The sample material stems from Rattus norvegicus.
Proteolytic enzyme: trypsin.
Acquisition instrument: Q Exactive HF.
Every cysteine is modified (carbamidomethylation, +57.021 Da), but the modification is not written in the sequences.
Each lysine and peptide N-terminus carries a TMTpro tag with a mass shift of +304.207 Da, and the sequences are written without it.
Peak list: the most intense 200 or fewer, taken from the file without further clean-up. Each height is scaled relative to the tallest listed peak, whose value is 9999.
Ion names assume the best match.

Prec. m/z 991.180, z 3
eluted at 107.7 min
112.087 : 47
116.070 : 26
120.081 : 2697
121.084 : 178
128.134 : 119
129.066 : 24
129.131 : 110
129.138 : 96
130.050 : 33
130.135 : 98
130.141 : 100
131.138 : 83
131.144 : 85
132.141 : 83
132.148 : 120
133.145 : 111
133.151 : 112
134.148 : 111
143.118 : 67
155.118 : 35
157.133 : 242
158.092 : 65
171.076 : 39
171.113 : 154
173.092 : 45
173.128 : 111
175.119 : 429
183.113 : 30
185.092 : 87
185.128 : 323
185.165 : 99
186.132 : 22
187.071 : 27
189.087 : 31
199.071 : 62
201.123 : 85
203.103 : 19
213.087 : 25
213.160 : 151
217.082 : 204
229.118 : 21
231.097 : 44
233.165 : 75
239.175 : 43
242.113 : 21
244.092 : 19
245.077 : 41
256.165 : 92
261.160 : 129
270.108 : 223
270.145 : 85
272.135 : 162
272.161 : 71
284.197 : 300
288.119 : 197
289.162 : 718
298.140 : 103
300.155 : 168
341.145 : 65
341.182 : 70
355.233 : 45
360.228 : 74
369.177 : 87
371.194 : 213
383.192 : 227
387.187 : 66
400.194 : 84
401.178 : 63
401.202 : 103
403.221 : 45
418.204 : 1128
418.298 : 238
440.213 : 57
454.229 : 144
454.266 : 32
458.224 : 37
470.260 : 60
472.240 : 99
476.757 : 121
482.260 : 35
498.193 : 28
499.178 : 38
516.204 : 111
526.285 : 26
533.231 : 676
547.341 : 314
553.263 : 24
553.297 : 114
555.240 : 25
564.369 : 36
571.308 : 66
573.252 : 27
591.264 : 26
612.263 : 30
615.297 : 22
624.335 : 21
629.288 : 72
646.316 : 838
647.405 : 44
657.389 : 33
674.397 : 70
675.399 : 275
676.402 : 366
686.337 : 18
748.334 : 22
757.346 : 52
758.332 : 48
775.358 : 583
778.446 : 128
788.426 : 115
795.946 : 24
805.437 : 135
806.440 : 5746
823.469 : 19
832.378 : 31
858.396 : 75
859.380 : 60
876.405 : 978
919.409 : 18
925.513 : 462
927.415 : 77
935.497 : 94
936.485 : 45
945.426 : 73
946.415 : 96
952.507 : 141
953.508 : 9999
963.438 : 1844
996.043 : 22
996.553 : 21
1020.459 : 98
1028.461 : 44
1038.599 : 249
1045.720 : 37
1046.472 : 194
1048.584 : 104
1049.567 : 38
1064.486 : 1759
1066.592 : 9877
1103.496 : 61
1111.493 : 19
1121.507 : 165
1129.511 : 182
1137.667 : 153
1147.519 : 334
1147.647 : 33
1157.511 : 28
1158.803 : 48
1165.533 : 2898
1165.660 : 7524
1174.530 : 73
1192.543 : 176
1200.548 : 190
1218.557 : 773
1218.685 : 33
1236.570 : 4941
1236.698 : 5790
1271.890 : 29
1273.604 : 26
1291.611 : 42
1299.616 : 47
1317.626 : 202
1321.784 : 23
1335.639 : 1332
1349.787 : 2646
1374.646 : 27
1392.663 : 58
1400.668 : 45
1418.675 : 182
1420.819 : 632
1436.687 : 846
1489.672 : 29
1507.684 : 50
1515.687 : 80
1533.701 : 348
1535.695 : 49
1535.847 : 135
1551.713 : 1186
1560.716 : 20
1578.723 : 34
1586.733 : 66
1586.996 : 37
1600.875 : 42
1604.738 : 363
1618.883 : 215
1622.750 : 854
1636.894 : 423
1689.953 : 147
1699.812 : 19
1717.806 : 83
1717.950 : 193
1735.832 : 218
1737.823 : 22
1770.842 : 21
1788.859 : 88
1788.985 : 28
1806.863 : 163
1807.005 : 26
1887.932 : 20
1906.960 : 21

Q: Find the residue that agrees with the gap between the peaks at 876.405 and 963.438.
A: The separation is 87.033, consistent with serine (S) at residue mass 87.032.

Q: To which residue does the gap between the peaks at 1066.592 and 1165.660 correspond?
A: The spacing comes out at 99.068. That corresponds to valine (V), residue mass 99.068.

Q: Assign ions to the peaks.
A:
ion	m/z
y1+	175.12
y2+	289.16
y3+	418.20
y4+	533.23
y5+	646.32
y6+	775.36
y7+	876.41
y8+	963.44
y9+	1064.49
y10+	1165.53
y11+	1236.57
y12+	1335.64
y13+	1436.69
y14+	1551.71
y15+	1622.75
y16+	1735.83
y17+	1806.86
b1+	418.30
b2+	547.34
b3+	675.40
b4+	806.44
b5+	953.51
b6+	1066.59
b7+	1165.66
b8+	1236.70
b9+	1349.79
b10+	1420.82
b11+	1535.85
b12+	1636.89
b14+	1807.01
y1-NH3+	158.09
y2-NH3+	272.14
y3-H2O+	400.19
y3-NH3+	401.18
y4-NH3+	516.20
y5-NH3+	629.29
y6-H2O+	757.35
y6-NH3+	758.33
y7-H2O+	858.40
y7-NH3+	859.38
y8-H2O+	945.43
y8-NH3+	946.42
y9-H2O+	1046.47
y10-H2O+	1147.52
y11-H2O+	1218.56
y12-H2O+	1317.63
y13-H2O+	1418.68
y14-H2O+	1533.70
y15-H2O+	1604.74
y17-H2O+	1788.86
y18-H2O+	1887.93
b3-H2O+	657.39
b4-H2O+	788.43
b5-H2O+	935.50
b5-NH3+	936.49
b6-H2O+	1048.58
b6-NH3+	1049.57
b7-H2O+	1147.65
b8-H2O+	1218.69
b12-H2O+	1618.88
b13-H2O+	1717.95
b14-H2O+	1788.99
a3+	647.41
a4+	778.45
a5+	925.51
a6+	1038.60
a7+	1137.67
a9+	1321.78
int. VA-CO	143.12
int. AL-CO	157.13
int. TS-H2O	171.08
int. VA	171.11
int. AT	173.09
int. TV-CO	173.13
int. TV-H2O	183.11
int. TT-H2O	185.09
int. AL	185.13
int. LV-CO	185.17
int. AD	187.07
int. TS	189.09
int. DT-H2O	199.07
int. TV	201.12
int. TT	203.10
int. TE-H2O	213.09
int. LV	213.16
int. DT	217.08
int. LD	229.12
int. TE	231.10
int. FL-CO	233.17
int. EN	244.09
int. DE	245.08
int. ALA	256.17
int. FL	261.16
int. ADT-H2O	270.11
int. TVA	272.16
int. LVA	284.20
int. ADT	288.12
int. LAD	300.16
int. VALA	355.23
int. FLV	360.23
int. ALAD	371.19
int. ADTV	387.19
int. LADT	401.20
immonium R-NH3	112.09
immonium F	120.08
tag reporter	128.13
tag reporter	129.13
tag reporter	129.14
tag reporter	130.14
tag reporter	130.14
tag reporter	131.14
tag reporter	131.14
tag reporter	132.14
tag reporter	132.15
tag reporter	133.15
tag reporter	133.15
tag reporter	134.15
immonium F 13C	121.08
int. AL 13C	186.13

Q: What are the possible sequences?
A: LEQMFLVALADTVATTSTELDENR
Estimated confidence: almost certain, 99%

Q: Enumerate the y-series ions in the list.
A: y1, y2, y3, y4, y5, y6, y7, y8, y9, y10, y11, y12, y13, y14, y15, y16 and y17.

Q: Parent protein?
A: Dmx-like 2 (Dmxl2, F1M3W5), residues 1530 to 1553.

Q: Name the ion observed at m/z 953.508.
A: m/z 953.508 is b5+: the first 5 residues (LEQMF), charge 1+.